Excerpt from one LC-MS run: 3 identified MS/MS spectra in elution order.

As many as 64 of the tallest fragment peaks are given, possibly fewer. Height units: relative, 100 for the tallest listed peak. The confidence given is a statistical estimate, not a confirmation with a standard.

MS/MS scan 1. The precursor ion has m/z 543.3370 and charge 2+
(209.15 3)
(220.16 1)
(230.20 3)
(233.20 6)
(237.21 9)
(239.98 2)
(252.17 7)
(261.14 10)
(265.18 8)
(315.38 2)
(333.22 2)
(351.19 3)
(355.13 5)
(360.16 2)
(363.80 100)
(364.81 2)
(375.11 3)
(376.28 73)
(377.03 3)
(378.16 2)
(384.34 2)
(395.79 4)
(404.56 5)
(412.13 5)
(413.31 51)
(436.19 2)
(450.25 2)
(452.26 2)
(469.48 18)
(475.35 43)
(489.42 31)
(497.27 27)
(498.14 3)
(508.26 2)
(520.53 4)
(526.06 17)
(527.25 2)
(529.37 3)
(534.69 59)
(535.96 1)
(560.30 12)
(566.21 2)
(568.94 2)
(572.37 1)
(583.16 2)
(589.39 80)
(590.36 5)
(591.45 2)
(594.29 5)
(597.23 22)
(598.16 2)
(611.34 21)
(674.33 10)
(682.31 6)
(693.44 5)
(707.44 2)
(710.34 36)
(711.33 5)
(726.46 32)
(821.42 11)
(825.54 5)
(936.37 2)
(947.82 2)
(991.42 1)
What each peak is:
y(1) +K[TMT6plex]: 376.28
y(2) +V: 475.35
y(3) +N: 589.39
y(4) +H: 726.46
y(4)^2: 363.80
y(5) +V: 825.54
y(5)^2: 413.31
b(2) +FL: 261.14
b(3) +V: 360.16
b(4) +H: 497.27
b(5) +N: 611.34
b(6) +V: 710.34
b(5)-NH3: 594.29
b(6)-NH3: 693.44
a(2): 233.20
precursor-H2O^2: 534.69
b(4) iso1: 498.14
y(3) iso1: 590.36
b(6) iso1: 711.33
Top hit: FLVHNVK[TMT6plex]
Assignment confidence: 99%
Molecular formula: C49[13C]4H85N12[15N]O11; Error: -0.1 ppm; Taxon: Homo sapiens

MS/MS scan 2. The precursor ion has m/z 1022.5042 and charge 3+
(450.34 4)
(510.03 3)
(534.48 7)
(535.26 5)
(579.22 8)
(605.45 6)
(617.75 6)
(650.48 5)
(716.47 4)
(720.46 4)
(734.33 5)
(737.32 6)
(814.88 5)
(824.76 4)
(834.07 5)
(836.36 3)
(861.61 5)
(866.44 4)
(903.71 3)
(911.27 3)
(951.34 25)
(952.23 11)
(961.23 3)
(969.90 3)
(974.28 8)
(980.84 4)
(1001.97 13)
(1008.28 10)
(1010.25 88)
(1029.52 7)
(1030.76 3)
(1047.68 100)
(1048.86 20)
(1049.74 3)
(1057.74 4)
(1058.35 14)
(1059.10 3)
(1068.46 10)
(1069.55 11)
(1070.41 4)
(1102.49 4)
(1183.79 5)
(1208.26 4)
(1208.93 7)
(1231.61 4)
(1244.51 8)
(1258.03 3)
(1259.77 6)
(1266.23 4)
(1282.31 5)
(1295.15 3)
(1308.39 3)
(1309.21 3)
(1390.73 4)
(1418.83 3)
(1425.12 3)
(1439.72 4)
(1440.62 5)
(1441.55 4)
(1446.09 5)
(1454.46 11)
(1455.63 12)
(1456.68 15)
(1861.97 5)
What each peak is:
y(3) +GTK[TMT6plex]: 534.48
y(4) +A: 605.45
y(5) +E: 734.33
y(8) +PSE: 1047.68
y(12): 1439.72
y(15)^2 +GAV: 834.07
y(23)^2: 1244.51
b(2) +[TMT6plex]-GY: 450.34
b(3) +E: 579.22
b(4) +A: 650.48
b(5) +S: 737.32
b(6) +V: 836.36
b(7) +D: 951.34
b(12): 1456.68
b(18)^2: 1010.25
b(24)^2: 1295.15
y(5)-H2O: 716.47
y(8)-H2O: 1029.52
y(19)^2 or b(19)^2: 1058.35
b(7) iso1: 952.23
y(8) iso1: 1048.86
y(12) iso1: 1440.62
Top hit: [TMT6plex]-GYEASVDSLTFGAVTGPDPSEEAGTK[TMT6plex] with a sodium ion in place of a proton (+21.982 Da) (unlocalised)
Assignment confidence: 90%
Taxon: Mus musculus

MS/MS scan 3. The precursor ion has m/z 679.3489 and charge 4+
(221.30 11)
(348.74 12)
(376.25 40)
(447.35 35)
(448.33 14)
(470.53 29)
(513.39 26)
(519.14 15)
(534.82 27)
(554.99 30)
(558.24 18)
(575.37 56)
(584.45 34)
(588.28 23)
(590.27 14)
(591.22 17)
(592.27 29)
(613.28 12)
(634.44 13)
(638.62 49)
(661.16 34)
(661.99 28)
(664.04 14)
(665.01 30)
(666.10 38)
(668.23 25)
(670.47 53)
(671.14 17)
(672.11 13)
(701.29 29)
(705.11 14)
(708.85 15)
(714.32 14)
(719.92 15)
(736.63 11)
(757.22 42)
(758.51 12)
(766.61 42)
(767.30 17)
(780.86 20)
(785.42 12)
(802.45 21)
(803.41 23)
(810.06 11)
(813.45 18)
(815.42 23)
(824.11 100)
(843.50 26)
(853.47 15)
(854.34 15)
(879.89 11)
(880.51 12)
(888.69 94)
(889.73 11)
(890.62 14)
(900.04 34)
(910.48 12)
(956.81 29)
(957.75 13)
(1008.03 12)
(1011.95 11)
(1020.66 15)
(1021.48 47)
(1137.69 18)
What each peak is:
y(1) +K[TMT6plex]: 376.25
y(2) +A: 447.35
y(3) +Q: 575.37
y(5) +EV: 803.41
y(11)^2: 766.61
y(12)^2 +D: 824.11
y(13)^2 +E: 888.69
y(14)^3 +H: 638.62
b(4): 588.28
b(5) +L: 701.29
b(6) +T: 802.45
b(7)^2 +H: 470.53
b(8)^2 +E: 534.82
b(9)^2 +D: 592.27
b(13)^2: 843.50
b(14)^2 +I: 900.04
y(3)-NH3: 558.24
b(10)-H2O^2: 665.01
y(5)-H2O or b(6)-NH3: 785.42
b(15)^2 or y(14)^2: 956.81
y(2) iso1: 448.33
Top hit: [TMT6plex]-GATELTHEDYMEGILEVQAK[TMT6plex], carrying a sodium ion in place of a proton (+21.982 Da) at an undetermined site
Assignment confidence: 90%

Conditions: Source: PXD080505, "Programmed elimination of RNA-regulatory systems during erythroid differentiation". The study's record names Homo sapiens and Mus musculus. Experimental condition: material: sorted blood reticulocytes; method: TMT multiplexed, SPS-MS3 with FAIMS; fraction: BPRP fraction 11. Protein cleavage by trypsin. Note that fragmentation was by CID. Low-resolution MS/MS; allow 0.5 m/z on fragment masses.